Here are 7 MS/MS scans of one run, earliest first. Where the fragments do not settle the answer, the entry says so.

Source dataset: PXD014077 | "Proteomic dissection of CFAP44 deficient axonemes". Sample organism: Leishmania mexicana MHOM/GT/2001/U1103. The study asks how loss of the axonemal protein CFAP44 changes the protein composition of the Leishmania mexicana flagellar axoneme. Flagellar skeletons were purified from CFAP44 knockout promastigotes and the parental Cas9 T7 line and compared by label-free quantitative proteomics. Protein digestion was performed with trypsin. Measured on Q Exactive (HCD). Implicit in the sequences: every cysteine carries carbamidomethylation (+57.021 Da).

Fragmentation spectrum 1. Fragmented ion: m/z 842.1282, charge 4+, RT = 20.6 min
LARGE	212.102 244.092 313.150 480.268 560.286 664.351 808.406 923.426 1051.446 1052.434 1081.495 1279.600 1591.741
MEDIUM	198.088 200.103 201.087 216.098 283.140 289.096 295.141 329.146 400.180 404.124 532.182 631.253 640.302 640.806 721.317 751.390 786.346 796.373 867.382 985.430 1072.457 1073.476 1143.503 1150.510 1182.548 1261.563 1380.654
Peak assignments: y4 at 480.27, y6 at 664.35, y7 at 751.39, y8 at 808.41, y9 at 923.43, y11 at 1081.50, y12 at 1182.55, y13 at 1279.60, y13++ at 640.30, y14 at 1380.65, y16 at 1591.74, y16++ at 796.37, y27++ at 1261.56, b12 at 1072.46, b13 at 1143.50, y17-H2O++ at 867.38, internal QS-H2O at 198.09, internal AQ at 200.10, internal AE at 201.09, internal PN at 212.10, internal QS at 216.10, internal PNT-H2O at 295.14, internal PNT at 313.15, internal AGAE at 329.15, y13++ M+1 at 640.81
Ranking:
* SAQSSGSTHSAAAAGAEAACPNTPTGTN[+0.9840]GSPSPHAR via the M+1 peak - probable, 90%
PTMs: deamidation on N28

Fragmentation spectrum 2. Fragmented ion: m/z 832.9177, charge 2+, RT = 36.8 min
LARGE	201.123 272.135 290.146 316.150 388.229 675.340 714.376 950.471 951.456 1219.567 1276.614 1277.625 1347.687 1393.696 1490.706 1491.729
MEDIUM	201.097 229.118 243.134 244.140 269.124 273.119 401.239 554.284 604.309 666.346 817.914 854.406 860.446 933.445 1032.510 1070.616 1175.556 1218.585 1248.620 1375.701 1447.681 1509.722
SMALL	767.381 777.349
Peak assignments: y2 at 290.15, y5 at 604.31, y6 at 767.38, y7 at 854.41, y8 at 951.46, y9++ at 554.28, y11++ at 675.34, b2 at 201.12, b3 at 316.15, b6 at 714.38, b11 at 1276.61, b12 at 1375.70, b13 at 1490.71, y2-H2O at 272.14, y2-NH3 at 273.12, y8-H2O at 933.45, y10-H2O at 1218.59, y10-NH3 at 1219.57, y11-H2O++ at 666.35, y12-NH3 at 1447.68, a11 at 1248.62, a12 at 1347.69, internal LD at 229.12, internal IE at 243.13, b11 M+1 at 1277.63
Ranking:
* SLDIERPSYTNVN[+0.9840]R - confident, 98%
PTMs: deamidation on N13
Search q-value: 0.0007

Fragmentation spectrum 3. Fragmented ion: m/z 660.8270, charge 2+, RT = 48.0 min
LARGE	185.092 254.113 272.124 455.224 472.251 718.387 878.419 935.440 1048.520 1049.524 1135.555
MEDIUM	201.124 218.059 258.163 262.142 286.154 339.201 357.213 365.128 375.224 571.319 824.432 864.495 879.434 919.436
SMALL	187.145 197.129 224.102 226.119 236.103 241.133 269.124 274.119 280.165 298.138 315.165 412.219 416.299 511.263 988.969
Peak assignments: y4 at 472.25, y5 at 571.32, y6 at 718.39, y7 at 878.42, y8 at 935.44, y9 at 1048.52, y10 at 1135.56, b2 at 185.09, b3 at 272.12, y2-H2O at 286.15, y4-NH3 at 455.22, b3-H2O at 254.11, internal VP at 197.13, internal SI at 201.12, internal GC at 218.06, internal PAE at 298.14, internal GCF at 365.13, y9 M+1 at 1049.52
Ranking:
* SPSIGCFVPAER via the M+1 peak - confident, 99%
PTMs: only the fixed ones
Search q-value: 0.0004

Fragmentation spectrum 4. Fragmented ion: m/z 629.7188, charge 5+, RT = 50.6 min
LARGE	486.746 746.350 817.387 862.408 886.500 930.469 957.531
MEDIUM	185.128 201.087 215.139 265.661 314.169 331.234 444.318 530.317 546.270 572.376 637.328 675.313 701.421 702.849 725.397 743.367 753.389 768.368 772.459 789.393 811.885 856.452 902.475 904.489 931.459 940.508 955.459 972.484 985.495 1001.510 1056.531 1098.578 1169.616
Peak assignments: y4 at 530.32, y4++ at 265.66, y8 at 972.48, y8++ at 486.75, y11++ at 637.33, y12++ at 702.85, y13++ at 768.37, y14++ at 811.89, y15++ at 862.41, b2 at 185.13, b3 at 314.17, b10 at 1169.62, y8-NH3 at 955.46
Ranking:
* LAELLTRENELHTSMMTSLPETDAQRR via the M+2 peak - probable, 90%
PTMs: none
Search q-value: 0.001

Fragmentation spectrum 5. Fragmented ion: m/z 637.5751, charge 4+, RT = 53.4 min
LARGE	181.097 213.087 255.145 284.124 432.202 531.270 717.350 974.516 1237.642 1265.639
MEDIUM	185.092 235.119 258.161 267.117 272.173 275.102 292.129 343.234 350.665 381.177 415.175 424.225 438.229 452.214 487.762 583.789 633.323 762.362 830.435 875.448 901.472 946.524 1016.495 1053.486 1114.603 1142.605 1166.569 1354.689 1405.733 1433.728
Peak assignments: y2 at 272.17, y3 at 432.20, y4 at 531.27, y5 at 717.35, y6 at 830.44, y7 at 901.47, y8 at 1016.50, b2 at 292.13, b9 at 1053.49, b10 at 1166.57, b10++ at 583.79, b11 at 1265.64, b11++ at 633.32, b13 at 1433.73, y2-NH3 at 255.15, y3-NH3 at 415.18, y5-NH3++ at 350.67, b2-NH3 at 275.10, a11 at 1237.64, a13 at 1405.73, internal PD-CO at 185.09, internal PD at 213.09, internal PH at 235.12, internal APD at 284.12, internal PAPD at 381.18, internal PAPDA at 452.21
Ranking:
* YQPHNARGELVPAPDALWVCPR via the M+1 peak - confident, 99%
PTMs: only the fixed ones
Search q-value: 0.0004

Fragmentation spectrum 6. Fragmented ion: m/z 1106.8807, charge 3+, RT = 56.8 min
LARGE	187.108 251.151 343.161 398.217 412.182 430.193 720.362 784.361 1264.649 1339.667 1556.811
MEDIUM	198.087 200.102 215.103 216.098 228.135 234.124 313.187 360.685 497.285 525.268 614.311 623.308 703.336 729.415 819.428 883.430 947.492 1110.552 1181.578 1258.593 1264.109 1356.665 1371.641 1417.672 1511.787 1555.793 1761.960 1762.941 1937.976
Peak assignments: y6 at 784.36, y7 at 883.43, b2 at 215.10, b3 at 343.16, b4 at 430.19, b6 at 614.31, y5-CH4SO at 623.31, y6-CH4SO at 720.36, y7-CH4SO at 819.43, y8-CH4SO at 947.49, y9-CH4SO at 1110.55, y12-CH4SO at 1339.67, b4-H2O at 412.18, b5-H2O at 525.27, a2 at 187.11
Ranking:
* DVQSIALPENRDFQTTVSAAYQVPPM[+15.9949]HMR via the M+1 peak - possible, 45%
* DVQSIALPENRDFQTTVSAAYQVPPMHM[+15.9949]R via the M+1 peak - possible, 40%
* anything else - unlikely, 15%
Too few site-determining ions to place the modification firmly.

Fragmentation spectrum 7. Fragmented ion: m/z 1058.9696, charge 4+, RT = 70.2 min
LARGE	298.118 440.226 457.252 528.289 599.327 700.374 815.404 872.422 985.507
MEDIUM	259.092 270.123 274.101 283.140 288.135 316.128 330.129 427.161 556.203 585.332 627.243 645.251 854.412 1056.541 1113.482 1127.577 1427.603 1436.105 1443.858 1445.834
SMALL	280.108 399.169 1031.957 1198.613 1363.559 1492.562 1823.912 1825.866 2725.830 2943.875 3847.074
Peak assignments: y4 at 457.25, y5 at 528.29, y6 at 599.33, y7 at 700.37, y8 at 815.40, y9 at 872.42, y10 at 985.51, y11 at 1056.54, y12 at 1127.58, y13 at 1198.61, b2 at 316.13, b5 at 645.25, b23++ at 1436.11, y4-NH3 at 440.23, y9-H2O at 854.41, b2-H2O at 298.12, b3-H2O at 427.16, b4-H2O at 556.20, b5-H2O at 627.24, b22-NH3++ at 1363.56, a2 at 288.14, internal EE at 259.09, internal GDT at 274.10, internal PGQ at 283.14, internal EEA at 330.13, internal PWD at 399.17
Ranking:
* EWEEAINN[+0.9840]SPWDHMSHVWQYSDQYAAALGDTAAPGQR via the M+1 peak - unlikely, 25%
* EWEEAIN[+0.9840]NSPWDHMSHVWQYSDQYAAALGDTAAPGQR via the M+1 peak - unlikely, 25%
* EWEEAINNSPWDHMSHVWQ[+0.9840]YSDQYAAALGDTAAPGQR via the M+1 peak - unlikely, 10%
* EWEEAINNSPWDHMSHVWQYSDQYAAALGDTAAPGQR via the M+2 peak - unlikely, 10%
* anything else - unlikely, 30%
Either deamidation, or the instrument picked a heavier isotope.